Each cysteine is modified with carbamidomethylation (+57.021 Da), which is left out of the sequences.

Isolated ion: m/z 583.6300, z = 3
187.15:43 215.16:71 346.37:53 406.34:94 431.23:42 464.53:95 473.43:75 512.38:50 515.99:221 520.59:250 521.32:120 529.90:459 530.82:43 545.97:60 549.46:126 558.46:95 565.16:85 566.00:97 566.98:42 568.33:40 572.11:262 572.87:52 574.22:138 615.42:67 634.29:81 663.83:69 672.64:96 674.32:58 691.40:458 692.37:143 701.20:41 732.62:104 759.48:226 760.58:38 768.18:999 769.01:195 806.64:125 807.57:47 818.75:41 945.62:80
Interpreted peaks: 187.15 a2, 215.16 b2, 346.37 y7 2+, 406.34 y4, 431.23 y9 2+, 464.53 b11-H2O 2+, 473.43 b11 2+, 529.90 b12 2+, 549.46 b13-H2O 2+, 558.46 b13 2+, 574.22 y14 2+, 615.42 b14 2+, 634.29 y6, 672.64 b15 2+, 674.32 y7-NH3, 691.40 y7, 692.37 y7 iso1, 701.20 b16 2+, 732.62 y16 2+, 768.18 y17 2+, 945.62 b11
Candidate peptides:
#1 TLAFR[Methyl]GGGGGGLGNNGSSR (firm, 99%)
PTMs: methylation on R5 | Chemical formula: C71H117N27O25 | Precursor error: -1.8 ppm | Share of listed intensity explained: 62% | Bond coverage: 10 of 18 | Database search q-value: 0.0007 | Source protein: Zinc finger and BTB domain-containing protein 10 (ZBTB10, Q96DT7) | Precursor neutral mass: 1747.868 Da

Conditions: The sample is from Homo sapiens. Cleaved with trypsin. Data were collected with CID fragmentation on LTQ Orbitrap Velos. Low-resolution MS/MS; allow 0.5 m/z on fragment masses.